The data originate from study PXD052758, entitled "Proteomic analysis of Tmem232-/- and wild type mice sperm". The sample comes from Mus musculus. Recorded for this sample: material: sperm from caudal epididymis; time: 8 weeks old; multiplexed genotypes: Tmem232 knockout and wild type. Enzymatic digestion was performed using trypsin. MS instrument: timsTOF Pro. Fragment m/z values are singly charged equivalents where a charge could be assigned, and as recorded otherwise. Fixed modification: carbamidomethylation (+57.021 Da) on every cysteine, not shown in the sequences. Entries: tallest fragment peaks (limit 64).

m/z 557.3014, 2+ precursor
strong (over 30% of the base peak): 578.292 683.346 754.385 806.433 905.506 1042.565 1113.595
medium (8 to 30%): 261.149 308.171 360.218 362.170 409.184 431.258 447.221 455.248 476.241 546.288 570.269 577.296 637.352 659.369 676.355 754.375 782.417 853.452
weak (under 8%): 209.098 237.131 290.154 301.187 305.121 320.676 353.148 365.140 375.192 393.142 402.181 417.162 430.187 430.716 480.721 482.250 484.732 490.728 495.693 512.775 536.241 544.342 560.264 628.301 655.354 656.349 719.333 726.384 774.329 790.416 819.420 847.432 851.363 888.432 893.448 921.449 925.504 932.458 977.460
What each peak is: y3 = 360.218, y4 = 431.258, y5 = 544.342, y6 = 659.369, y7 = 806.433, y8 = 905.506, y9 = 1042.565, b3 = 308.171, b5 = 570.269, b6 = 683.346, b7 = 754.385, b8 = 853.452, y9-H2O(2+) = 512.775, a6 = 655.354, precursor = 1113.595, int(HV) = 237.131, int(VFD) = 362.170, int(FDLA) = 447.221
Peptide call: AHVFDLAVNK (prob. 99%)
Mods: none; Matched intensity: 61%; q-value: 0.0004; Protein's organism: Mus musculus; Precursor neutral mass: 1112.588 Da; Residues whose order the peaks leave open: N9-K10